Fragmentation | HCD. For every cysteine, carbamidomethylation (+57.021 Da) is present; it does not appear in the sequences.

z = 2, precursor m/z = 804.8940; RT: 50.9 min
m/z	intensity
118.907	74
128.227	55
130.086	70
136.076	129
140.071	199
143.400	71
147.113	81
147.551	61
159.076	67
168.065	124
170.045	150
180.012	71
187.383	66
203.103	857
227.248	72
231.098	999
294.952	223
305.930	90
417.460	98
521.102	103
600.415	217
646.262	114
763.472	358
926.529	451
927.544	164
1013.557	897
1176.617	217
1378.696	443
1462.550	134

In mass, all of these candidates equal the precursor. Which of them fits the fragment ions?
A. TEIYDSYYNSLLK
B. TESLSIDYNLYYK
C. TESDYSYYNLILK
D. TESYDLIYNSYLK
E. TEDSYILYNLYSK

Which one? C, TESDYSYYNLILK. Matched fragment ions of the b and y series: 3 for A, 3 for B, 8 for C, 4 for D and 5 for E.

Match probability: 99%
Peaks accounted for: y1+ +K at 147.113, y5+ at 600.415, y6+ +Y at 763.472, y7+ +Y at 926.529, y8+ +S at 1013.557, y9+ +Y at 1176.617, y11+ +SD at 1378.696, b2+ +TE at 231.098, y1-NH3+ at 130.086, a2+ at 203.103, Y immonium at 136.076